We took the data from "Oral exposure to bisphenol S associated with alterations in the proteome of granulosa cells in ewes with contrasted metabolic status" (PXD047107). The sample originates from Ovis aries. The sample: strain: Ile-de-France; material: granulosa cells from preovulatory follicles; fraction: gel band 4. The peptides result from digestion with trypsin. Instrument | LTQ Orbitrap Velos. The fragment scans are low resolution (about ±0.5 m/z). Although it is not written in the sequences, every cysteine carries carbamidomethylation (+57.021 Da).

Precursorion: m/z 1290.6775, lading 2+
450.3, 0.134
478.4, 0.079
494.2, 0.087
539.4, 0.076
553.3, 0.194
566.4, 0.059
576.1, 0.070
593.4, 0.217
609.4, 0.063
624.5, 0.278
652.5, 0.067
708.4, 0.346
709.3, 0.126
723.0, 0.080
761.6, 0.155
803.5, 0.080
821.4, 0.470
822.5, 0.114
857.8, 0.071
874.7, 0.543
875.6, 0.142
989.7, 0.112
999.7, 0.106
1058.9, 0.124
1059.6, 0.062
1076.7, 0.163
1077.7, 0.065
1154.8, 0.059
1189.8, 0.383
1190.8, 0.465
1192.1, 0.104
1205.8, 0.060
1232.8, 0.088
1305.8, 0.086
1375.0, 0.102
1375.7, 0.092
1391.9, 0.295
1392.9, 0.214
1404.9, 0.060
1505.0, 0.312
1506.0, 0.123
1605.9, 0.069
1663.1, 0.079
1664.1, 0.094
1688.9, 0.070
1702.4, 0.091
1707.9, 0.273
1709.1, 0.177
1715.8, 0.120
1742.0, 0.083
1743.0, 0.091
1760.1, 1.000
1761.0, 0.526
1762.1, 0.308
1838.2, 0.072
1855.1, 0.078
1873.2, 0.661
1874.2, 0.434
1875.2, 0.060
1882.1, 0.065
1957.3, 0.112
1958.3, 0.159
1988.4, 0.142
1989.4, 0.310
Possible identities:
#1 AVGHLDDLPGTLSDLSDLHAHKLR, high
Formula: C112H182N34O36; Theoretical neutral mass: 2579.3456 Da; Backbone bonds with an ion: 14 of 23
Identified fragments:
478.4	b5
553.3	y4
593.4	b6
624.5	y5
708.4	b7
709.3	b7 isotope
761.6	y6
821.4	b8
822.5	b8 isotope
857.8	y7-NH3
874.7	y7
875.6	y7 isotope
989.7	y8
1076.7	b11 or y9
1189.8	y10 or b12
1205.8	y22^2
1391.9	y12
1392.9	y12 isotope
1505.0	y13
1506.0	y13 isotope
1605.9	y14
1663.1	y15
1664.1	y15 isotope
1688.9	b17-H2O
1742.0	y16-H2O
1743.0	y16-H2O isotope
1760.1	y16
1761.0	y16 isotope
1855.1	y17-H2O
1873.2	y17
1874.2	y17 isotope
1988.4	y18